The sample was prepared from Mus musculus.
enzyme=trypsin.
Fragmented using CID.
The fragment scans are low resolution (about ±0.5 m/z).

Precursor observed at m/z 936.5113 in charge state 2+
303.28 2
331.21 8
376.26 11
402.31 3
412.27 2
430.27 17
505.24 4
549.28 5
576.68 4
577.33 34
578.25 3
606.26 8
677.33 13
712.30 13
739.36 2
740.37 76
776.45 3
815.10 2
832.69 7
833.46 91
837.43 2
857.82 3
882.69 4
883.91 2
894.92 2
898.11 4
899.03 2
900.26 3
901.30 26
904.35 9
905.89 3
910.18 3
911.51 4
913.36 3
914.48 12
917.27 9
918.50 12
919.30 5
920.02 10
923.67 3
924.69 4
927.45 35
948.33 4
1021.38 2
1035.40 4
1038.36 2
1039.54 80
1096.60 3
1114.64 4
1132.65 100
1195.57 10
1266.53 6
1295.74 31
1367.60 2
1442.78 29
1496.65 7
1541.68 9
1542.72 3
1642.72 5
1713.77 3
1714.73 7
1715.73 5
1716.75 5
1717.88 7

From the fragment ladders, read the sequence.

Precursor m/z 936.5113, charge 2+, neutral mass 1871.008 Da.

y ladder, starting at 19.018 for water plus a proton, read from the C-terminus:
y1 376.26: +357.24 = K(+229.16)
y2 505.24: +128.98 = E
y3 606.26: +101.02 = T
y4 677.33: +71.07 = A
y5 776.45: +99.12 = V
y6 833.46: +57.01 = G
y8 1035.40: +201.94 = a gap, perhaps A + M, or D + S, or T + T
y9 1132.65: +97.25 = P
y10 1295.74: +163.09 = Y
y11 1442.78: +147.04 = F
y12 1541.68: +98.90 = V
Gap from the last y ion to MH+: 330.34 = T with the terminal +229.16

b ions read from the N-terminal end; the starting point is a proton (1.007):
b1 331.21: +330.20 = T with the terminal +229.16
b2 430.27: +99.06 = V
b3 577.33: +147.06 = F
b4 740.37: +163.04 = Y
b5 837.43: +97.06 = P
b7 1039.54: +202.11 = a gap, perhaps A + M, or D + S, or T + T
b8 1096.60: +57.06 = G
b9 1195.57: +98.97 = V
b10 1266.53: +70.96 = A
b11 1367.60: +101.07 = T
b12 1496.65: +129.05 = E
Last b -> MH+ - H2O (whole peptide): 357.35 = K(+229.16)

So far the sequence reads (+229.16)-TVFYP{202.11}GVATEK(+229.16), with masses in place of the unread parts.

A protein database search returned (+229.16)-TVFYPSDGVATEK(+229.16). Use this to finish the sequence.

202.11: SD, 202.059 by calculation
The whole peptide comes to 1871.008 Da, against 1871.008 measured.

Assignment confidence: very high
Marked peaks:
a1+: 303.28
b1+: 331.21
y1+: 376.26
a2+: 402.31
b2-H2O+: 412.27
b2+: 430.27
y2+: 505.24
a3+: 549.28
b3+: 577.33
b3+ iso1: 578.25
y3+: 606.26
y4+: 677.33
a4+: 712.30
b4+: 740.37
y5+: 776.45
y6+: 833.46
b5+: 837.43
parent-H2O++: 927.45
y8+: 1035.40
b7+: 1039.54
b8+: 1096.60
y9-H2O+: 1114.64
y9+: 1132.65
b9+: 1195.57
b10+: 1266.53
y10+: 1295.74
b11+: 1367.60
y11+: 1442.78
b12+: 1496.65
y12+: 1541.68
y12+ iso1: 1542.72